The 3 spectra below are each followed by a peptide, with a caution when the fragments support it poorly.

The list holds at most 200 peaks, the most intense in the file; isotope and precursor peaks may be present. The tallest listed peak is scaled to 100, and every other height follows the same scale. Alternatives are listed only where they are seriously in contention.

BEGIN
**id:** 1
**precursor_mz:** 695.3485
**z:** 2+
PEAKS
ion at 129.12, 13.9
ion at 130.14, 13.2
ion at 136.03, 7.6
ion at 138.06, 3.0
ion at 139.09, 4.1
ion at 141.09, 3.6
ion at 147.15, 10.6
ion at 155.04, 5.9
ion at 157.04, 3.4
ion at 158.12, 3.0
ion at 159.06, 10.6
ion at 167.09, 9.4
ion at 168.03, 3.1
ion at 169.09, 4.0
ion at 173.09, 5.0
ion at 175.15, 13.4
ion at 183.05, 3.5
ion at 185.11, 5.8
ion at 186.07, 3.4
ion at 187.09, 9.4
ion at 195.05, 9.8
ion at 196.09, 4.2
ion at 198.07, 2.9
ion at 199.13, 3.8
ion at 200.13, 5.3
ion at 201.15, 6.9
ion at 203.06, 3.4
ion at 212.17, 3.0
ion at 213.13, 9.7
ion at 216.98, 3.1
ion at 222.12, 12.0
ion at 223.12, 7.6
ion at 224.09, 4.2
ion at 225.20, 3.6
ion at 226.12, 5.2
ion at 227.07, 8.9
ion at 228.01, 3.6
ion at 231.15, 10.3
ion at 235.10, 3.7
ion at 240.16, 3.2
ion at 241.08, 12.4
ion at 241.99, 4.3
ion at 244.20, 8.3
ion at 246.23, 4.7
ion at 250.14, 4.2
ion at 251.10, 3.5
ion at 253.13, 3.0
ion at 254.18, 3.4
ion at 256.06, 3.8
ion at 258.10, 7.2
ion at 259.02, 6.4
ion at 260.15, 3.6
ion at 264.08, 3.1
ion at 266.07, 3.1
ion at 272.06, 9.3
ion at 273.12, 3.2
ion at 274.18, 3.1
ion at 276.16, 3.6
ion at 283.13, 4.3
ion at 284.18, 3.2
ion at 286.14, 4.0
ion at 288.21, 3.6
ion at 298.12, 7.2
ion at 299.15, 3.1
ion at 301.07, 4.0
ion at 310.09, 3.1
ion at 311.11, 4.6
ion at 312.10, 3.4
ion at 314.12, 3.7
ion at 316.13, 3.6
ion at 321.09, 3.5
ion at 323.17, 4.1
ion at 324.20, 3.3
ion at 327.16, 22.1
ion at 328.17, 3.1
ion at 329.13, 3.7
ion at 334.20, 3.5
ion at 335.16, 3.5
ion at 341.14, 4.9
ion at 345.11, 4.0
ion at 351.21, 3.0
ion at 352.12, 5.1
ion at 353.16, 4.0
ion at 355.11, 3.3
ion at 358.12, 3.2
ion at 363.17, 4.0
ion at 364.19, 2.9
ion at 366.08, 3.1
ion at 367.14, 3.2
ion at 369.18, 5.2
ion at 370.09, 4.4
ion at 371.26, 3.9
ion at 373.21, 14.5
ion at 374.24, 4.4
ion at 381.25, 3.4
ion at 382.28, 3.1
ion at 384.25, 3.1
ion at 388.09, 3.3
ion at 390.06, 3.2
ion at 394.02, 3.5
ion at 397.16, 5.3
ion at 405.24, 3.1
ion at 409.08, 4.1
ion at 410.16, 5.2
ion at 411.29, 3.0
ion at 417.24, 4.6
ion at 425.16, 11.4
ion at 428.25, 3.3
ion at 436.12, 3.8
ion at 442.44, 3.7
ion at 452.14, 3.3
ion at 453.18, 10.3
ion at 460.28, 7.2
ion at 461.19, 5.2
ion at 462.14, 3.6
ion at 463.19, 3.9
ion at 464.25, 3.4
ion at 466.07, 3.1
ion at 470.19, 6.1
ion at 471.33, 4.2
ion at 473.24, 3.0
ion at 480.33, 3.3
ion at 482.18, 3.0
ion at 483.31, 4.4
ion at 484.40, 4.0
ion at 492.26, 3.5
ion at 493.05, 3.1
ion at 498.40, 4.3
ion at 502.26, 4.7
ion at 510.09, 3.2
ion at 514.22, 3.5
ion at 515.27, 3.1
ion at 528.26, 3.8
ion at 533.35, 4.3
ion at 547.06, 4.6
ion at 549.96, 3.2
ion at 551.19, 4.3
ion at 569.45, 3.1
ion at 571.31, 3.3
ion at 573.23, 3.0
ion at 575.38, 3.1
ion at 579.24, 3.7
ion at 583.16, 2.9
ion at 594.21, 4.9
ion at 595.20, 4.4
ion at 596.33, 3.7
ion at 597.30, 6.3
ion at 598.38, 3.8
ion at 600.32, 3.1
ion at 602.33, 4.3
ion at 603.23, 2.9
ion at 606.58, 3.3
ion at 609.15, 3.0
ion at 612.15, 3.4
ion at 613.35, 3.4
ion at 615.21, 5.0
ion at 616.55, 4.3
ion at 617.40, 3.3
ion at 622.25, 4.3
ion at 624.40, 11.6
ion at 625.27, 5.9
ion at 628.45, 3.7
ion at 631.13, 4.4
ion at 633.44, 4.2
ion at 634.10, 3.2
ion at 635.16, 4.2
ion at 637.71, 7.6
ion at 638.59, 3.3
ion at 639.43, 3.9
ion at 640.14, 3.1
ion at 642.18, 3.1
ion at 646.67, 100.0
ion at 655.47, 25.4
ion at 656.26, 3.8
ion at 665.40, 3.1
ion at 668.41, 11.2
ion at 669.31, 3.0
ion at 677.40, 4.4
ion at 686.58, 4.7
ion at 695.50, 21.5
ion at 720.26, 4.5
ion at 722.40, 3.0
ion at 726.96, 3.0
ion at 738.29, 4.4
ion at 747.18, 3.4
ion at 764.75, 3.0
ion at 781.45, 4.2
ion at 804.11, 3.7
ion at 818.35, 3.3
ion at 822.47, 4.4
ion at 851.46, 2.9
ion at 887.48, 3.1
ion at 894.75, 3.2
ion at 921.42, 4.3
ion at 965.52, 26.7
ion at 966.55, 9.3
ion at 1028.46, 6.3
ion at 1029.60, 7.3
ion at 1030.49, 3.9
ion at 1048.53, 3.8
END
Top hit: SRT(+79.97)PSLPTPPTR, probability 0.95
PTMs: phosphorylation on T3 | Elemental formula: C56H97N18O21P | Monoisotopic mass: 1388.6813 Da | Organism: Mus musculus | Residues whose order the peaks leave open: S1-R2, P4-S5, T8-P9
Fragment assignments: 175.15 is y1, 226.12 is b2-H2O, 227.07 is b2-NH3, 244.20 is b2, 276.16 is y2, 327.16 is b3-H3PO4, 373.21 is y3, 374.24 is y3 M+1, 397.16 is a3, 425.16 is b3, 453.18 is y4-NH3, 571.31 is y5, 624.40 is b6-H3PO4, 625.27 is b6-H3PO4 M+1, 646.67 is precursor-H3PO4++, 668.41 is y6, 669.31 is y6 M+1, 722.40 is b6, 781.45 is y7, 822.47 is b8-H3PO4, 965.52 is y9, 966.55 is y9 M+1, 1048.53 is y10-H3PO4

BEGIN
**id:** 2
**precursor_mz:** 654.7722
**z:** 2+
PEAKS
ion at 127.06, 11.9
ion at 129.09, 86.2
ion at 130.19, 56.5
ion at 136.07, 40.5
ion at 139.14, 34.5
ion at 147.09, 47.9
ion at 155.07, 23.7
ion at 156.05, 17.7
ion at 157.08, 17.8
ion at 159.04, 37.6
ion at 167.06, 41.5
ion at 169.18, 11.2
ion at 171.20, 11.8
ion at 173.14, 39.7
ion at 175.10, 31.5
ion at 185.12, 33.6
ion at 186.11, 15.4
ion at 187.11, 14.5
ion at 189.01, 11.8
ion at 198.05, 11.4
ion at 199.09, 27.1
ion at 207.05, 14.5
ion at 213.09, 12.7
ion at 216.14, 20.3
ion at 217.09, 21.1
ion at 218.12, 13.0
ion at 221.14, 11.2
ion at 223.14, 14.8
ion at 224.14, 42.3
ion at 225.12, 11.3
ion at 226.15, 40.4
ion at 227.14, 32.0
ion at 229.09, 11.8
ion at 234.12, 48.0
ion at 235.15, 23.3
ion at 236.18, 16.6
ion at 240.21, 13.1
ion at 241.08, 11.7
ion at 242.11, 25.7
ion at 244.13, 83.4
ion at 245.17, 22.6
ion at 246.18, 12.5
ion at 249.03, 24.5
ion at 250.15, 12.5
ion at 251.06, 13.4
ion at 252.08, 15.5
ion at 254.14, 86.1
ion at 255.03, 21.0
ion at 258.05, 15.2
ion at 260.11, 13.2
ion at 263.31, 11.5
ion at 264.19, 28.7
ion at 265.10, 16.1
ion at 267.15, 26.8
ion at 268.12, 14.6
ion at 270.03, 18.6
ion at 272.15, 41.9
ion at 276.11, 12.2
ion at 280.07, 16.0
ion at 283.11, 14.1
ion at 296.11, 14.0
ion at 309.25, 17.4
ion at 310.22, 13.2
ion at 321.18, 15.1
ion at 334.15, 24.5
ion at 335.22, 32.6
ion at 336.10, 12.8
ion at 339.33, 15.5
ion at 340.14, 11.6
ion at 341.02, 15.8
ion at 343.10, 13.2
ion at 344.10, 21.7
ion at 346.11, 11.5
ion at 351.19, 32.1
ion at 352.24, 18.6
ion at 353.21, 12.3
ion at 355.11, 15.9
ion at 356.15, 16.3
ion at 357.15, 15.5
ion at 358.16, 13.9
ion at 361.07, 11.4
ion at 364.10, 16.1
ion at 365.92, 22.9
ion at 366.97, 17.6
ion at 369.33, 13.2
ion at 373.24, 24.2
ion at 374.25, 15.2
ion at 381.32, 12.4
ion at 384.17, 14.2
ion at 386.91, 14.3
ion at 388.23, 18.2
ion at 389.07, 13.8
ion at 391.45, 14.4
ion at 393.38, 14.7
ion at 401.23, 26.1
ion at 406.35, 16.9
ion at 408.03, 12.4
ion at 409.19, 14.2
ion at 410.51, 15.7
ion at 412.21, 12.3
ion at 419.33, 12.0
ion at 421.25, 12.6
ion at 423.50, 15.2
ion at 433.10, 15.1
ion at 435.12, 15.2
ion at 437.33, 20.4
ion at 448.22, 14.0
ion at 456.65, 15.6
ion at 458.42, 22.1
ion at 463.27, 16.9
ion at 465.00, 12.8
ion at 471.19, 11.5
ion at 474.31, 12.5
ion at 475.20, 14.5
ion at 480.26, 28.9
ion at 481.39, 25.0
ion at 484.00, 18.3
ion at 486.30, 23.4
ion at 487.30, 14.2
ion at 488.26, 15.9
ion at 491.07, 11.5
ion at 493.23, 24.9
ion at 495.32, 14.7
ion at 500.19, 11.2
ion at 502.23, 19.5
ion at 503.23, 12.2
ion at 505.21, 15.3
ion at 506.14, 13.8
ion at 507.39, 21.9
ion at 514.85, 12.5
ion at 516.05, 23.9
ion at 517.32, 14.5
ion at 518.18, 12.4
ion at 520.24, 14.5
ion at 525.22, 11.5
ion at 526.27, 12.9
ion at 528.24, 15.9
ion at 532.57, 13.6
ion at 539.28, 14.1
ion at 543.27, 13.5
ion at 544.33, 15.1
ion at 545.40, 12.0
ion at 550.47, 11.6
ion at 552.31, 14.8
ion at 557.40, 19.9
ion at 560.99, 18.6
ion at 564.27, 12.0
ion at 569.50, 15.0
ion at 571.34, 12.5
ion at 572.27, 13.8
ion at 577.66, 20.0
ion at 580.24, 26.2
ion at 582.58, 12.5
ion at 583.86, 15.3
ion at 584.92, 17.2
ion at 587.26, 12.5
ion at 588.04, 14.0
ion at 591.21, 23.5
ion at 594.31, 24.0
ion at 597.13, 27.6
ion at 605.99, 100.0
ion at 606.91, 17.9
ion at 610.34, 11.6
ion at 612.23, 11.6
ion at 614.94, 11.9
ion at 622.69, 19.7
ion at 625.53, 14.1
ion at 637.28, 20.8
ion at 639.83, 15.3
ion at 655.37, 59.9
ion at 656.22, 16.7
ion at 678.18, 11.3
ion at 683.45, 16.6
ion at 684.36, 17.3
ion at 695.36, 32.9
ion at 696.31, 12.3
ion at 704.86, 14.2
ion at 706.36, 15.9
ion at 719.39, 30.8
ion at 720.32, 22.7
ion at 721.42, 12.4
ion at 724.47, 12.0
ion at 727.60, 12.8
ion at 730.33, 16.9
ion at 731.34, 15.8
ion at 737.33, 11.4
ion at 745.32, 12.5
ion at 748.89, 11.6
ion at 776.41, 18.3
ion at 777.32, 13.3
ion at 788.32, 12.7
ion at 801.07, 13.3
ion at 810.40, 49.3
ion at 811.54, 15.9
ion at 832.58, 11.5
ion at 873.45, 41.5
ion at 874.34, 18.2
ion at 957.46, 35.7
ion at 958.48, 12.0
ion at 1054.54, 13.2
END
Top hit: S(+79.97)PSFDTSTATSK, probability 0.95; alternatively SPS(+79.97)FDTSTATSK, probability 0.05
Same sequence; the site is what is uncertain.
PTMs: phosphorylation on S1 | Elemental formula: C51H82N13O25P | Monoisotopic mass: 1307.5282 Da | Organism: Mus musculus | Residues whose order the peaks leave open: S1-P2, S7-A9
Fragment assignments (top candidate): 129.09 is y1-H2O, 147.09 is y1, 167.06 is b2-H3PO4, 234.12 is y2, 254.14 is b3-H3PO4, 265.10 is b2, 335.22 is y3, 401.23 is b4-H3PO4, 471.19 is a4, 594.31 is y6, 605.99 is precursor-H3PO4++, 695.36 is y7, 696.31 is y7 M+1, 810.40 is y8, 811.54 is y8 M+1, 957.46 is y9, 958.48 is y9 M+1

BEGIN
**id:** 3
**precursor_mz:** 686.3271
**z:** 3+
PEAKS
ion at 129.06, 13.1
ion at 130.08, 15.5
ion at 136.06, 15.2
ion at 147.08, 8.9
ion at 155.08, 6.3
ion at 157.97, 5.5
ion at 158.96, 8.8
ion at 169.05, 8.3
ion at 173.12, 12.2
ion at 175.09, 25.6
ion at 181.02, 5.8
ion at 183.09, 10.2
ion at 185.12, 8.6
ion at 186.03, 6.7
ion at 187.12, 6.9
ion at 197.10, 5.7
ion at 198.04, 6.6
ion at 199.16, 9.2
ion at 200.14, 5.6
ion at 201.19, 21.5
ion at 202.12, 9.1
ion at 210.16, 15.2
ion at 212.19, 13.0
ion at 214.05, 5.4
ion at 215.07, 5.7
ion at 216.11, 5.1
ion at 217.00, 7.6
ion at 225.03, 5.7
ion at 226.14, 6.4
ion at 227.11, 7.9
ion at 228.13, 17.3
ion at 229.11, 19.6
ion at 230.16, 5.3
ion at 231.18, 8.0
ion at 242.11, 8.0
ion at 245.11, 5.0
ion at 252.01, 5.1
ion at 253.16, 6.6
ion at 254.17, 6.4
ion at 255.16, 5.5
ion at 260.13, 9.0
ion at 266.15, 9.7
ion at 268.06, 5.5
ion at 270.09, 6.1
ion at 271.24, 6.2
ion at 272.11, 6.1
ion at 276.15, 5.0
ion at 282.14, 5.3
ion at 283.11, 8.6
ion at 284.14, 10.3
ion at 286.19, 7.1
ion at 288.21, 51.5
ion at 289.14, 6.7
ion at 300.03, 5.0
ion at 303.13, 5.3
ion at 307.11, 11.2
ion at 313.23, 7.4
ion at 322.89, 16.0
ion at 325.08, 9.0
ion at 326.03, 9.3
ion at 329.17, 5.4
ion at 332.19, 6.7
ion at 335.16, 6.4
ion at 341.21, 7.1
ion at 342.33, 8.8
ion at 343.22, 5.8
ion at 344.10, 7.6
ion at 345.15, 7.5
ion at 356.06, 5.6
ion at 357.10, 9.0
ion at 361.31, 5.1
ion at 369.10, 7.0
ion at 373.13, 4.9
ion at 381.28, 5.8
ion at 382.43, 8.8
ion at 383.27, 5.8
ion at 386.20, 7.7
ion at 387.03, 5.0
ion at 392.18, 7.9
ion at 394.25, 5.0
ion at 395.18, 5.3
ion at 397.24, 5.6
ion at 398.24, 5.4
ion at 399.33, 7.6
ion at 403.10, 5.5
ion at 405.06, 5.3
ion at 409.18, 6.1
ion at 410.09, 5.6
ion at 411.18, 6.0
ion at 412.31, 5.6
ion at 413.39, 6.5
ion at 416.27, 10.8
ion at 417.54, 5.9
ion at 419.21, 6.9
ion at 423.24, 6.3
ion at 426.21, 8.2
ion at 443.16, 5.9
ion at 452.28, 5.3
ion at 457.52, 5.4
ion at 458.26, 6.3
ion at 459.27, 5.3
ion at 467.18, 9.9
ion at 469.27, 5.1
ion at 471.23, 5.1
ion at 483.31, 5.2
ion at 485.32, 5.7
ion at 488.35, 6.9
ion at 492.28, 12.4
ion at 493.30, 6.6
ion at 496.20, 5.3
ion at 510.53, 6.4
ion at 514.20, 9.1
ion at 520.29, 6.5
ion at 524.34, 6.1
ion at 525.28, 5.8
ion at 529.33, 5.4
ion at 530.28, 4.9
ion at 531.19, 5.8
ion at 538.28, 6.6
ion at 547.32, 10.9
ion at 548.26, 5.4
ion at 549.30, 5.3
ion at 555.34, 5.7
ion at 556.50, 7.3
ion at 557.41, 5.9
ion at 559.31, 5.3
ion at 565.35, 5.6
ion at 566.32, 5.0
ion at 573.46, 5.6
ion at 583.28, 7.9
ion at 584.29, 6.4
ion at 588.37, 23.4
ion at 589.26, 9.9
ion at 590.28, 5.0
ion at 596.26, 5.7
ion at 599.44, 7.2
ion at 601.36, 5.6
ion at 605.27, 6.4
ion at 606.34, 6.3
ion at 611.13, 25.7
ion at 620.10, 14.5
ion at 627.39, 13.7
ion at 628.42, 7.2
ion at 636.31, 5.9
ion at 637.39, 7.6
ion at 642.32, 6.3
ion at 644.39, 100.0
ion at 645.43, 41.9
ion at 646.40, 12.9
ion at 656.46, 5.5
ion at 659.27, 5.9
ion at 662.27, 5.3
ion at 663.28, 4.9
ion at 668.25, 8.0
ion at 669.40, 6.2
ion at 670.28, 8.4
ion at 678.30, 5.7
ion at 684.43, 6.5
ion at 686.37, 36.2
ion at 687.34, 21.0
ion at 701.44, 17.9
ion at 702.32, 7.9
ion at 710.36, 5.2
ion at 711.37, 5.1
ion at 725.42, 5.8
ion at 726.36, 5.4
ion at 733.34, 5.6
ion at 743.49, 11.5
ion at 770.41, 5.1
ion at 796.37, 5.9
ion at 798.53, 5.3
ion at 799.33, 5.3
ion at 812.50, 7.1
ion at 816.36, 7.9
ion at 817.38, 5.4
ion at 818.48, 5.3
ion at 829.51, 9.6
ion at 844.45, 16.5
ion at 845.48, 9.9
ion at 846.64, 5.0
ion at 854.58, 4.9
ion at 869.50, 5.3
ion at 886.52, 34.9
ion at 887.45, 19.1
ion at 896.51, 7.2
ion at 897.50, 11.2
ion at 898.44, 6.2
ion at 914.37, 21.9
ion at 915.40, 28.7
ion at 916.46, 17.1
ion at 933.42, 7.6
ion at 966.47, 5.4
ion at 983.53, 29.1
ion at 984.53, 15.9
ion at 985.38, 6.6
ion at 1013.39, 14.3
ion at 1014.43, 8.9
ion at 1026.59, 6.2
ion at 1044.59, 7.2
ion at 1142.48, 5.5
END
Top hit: KSS(+79.97)TVSEDVEATVPMLQR, probability 0.45; alternatively KS(+79.97)STVSEDVEATVPMLQR, probability 0.25; alternatively KSST(+79.97)VSEDVEATVPMLQR, probability 0.25
Same sequence; the site is what is uncertain.
Organism: Mus musculus
Fragment assignments (top candidate): 175.09 is y1, 303.13 is y2, 322.89 is y5++, 386.20 is b4-H3PO4, 416.27 is y3, 467.18 is b4-NH3, 547.32 is y4, 583.28 is b5, 644.39 is y5, 645.43 is y5 M+1, 670.28 is b6, 743.49 is y6, 799.33 is b7, 816.36 is b8-H3PO4, 817.38 is b8-H3PO4 M+1, 844.45 is y7, 845.48 is y7 M+1, 897.50 is y8-H2O, 914.37 is b8, 915.40 is y8 or b9-H3PO4, 1013.39 is b9, 1014.43 is b9 M+1, 1142.48 is b10

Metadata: Organism of origin: Mus musculus. Measurements were performed with Orbitrap Fusion Lumos as the instrument. Fragment masses are of low resolution, good to about 0.5 m/z.